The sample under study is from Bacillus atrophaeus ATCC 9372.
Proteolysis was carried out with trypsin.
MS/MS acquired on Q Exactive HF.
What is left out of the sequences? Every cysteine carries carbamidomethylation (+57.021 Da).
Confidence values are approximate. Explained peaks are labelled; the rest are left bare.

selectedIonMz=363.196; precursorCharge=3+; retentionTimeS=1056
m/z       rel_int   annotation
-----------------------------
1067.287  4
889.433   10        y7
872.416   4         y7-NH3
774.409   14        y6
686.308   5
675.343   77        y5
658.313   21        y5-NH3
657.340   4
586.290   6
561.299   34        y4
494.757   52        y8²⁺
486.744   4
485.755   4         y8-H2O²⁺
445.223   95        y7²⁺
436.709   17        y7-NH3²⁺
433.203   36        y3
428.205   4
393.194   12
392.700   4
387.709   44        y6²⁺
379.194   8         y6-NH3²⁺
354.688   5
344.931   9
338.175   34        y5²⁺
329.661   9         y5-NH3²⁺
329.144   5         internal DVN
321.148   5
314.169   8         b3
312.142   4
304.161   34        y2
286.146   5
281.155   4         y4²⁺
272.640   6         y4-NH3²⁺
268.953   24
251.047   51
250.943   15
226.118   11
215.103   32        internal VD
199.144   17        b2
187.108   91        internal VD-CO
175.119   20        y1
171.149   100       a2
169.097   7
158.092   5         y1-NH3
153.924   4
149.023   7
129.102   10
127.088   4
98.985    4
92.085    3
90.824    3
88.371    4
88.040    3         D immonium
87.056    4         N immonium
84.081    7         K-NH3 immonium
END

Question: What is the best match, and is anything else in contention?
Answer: VVDVNKEER [99%]

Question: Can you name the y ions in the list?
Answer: y1, y2, y3, y4, y5, y6, y7 and y8.

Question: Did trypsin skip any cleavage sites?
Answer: The count is 1, after K6.

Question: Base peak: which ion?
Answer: The ion a2 accounts for m/z 171.149: the first 2 residues (VV), charge 1+, minus CO.